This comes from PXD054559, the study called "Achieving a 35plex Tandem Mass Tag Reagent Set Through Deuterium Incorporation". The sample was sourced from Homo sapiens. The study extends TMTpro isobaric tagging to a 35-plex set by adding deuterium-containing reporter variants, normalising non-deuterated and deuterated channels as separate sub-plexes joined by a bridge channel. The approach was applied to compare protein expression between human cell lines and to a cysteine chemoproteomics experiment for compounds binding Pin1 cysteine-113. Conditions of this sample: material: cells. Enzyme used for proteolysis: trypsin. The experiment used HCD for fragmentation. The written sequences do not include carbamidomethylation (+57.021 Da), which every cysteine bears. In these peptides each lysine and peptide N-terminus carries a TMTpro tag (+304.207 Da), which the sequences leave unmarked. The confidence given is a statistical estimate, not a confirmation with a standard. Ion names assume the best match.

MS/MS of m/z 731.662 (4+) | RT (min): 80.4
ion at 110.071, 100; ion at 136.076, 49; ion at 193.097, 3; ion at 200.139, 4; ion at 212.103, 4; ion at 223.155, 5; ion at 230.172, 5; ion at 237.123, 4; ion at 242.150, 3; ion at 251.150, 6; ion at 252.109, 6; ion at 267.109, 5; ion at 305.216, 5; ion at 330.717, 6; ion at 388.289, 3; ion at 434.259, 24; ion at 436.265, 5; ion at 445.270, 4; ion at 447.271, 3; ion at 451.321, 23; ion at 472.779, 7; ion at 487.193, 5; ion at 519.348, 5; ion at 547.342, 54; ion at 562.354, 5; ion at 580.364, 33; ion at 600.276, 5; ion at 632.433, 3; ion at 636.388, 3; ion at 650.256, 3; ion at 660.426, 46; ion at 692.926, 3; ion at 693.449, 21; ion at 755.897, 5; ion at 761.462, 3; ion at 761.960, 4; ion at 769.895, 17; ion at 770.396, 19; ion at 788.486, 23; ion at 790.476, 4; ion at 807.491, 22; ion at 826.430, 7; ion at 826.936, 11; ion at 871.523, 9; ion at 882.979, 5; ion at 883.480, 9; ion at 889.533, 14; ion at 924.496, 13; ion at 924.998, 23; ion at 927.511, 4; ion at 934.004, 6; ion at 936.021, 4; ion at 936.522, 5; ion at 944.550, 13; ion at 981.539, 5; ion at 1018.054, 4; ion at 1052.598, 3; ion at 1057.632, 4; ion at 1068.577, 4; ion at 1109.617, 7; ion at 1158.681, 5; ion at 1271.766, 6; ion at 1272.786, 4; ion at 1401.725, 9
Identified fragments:
m/z 110.071: Imm-H
m/z 547.342: b2
m/z 136.076: Imm-Y
m/z 660.426: b3
m/z 580.364: y2
m/z 434.259: b1
m/z 451.321: y1
m/z 924.998: b13-NH3++
m/z 788.486: b4
m/z 807.491: y4
m/z 693.449: y3
m/z 770.396: b10++ M+1
m/z 769.895: b10++
m/z 889.533: b5
m/z 924.496: b13-H2O++
m/z 944.550: y5
m/z 826.936: b11++ M+1
m/z 883.480: b12++ M+1
m/z 871.523: b5-H2O
m/z 1401.725: b9
m/z 1109.617: b7
m/z 826.430: b11++
m/z 472.779: y5++
m/z 252.109: int(HN)
m/z 251.150: int(HI)
m/z 1271.766: y8
m/z 1158.681: y7
m/z 936.522: y13++ M+1
m/z 487.193: int(GYEH)
m/z 267.109: int(EH)
m/z 223.155: int(HI-CO)
m/z 981.539: b14-NH3++
m/z 519.348: a2
m/z 562.354: y2-H2O
m/z 305.216: cleaved tag
m/z 882.979: b12++
m/z 1057.632: y6
m/z 761.960: y10++ M+1
m/z 936.021: y13++
m/z 761.462: y10++
m/z 636.388: y8++
m/z 1052.598: b6
m/z 632.433: a3
m/z 692.926: y9++
m/z 242.150: int(LQ)
Proposed sequence: EILQTYGYEHILTLHNLEK selected as M+1 (90%)
Elemental formula: C122[13C]14H214N28[15N]4O38
Monoisotopic mass: 2921.6148 Da
Residues whose order the peaks leave open: Y8-E9